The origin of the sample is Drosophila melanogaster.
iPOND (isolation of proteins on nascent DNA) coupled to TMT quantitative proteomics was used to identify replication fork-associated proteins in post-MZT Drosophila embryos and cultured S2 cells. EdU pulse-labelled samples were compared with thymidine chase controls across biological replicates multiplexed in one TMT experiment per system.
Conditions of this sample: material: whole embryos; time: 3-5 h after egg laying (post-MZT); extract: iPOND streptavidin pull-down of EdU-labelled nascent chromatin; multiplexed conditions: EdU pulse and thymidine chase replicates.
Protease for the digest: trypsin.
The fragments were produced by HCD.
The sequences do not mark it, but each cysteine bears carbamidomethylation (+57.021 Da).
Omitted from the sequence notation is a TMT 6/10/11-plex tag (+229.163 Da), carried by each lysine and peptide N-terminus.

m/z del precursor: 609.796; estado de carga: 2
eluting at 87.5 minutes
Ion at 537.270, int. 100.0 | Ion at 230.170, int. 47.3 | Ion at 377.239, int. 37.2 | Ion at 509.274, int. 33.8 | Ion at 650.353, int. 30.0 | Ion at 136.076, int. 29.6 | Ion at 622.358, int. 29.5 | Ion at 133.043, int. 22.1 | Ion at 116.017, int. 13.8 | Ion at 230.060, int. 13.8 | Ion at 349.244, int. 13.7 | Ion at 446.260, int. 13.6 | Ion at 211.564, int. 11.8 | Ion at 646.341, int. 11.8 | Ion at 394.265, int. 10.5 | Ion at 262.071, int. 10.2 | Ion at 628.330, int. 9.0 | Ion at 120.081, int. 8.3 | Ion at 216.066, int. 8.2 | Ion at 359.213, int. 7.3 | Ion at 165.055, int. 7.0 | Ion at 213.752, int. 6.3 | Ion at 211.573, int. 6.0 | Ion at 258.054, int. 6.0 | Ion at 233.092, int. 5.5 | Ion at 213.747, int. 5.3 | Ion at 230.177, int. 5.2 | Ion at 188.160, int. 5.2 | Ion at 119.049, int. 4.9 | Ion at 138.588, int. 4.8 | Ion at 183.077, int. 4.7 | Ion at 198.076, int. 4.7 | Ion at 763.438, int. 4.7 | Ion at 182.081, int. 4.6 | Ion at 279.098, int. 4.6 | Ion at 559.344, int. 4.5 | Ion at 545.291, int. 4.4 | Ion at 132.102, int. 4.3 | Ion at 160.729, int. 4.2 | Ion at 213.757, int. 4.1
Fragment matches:
120.081  immonium F
133.043  immonium C(cam)
136.076  immonium Y
182.081  y(1)
230.170  cleaved tag
279.098  y(2)-NH3
349.244  a(1)
377.239  b(1)
509.274  a(2)
537.270  b(2)
622.358  a(3)
650.353  b(3)
763.438  b(4)
Best hit: FCLICNY
Posterior probability: 90%
Mods: only the fixed ones
Intensity explained: 65%
Bonds covered: 5 of 6
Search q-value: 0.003
Cleavage: one end was not made by the enzyme
Order not shown by the fragments: C5-N6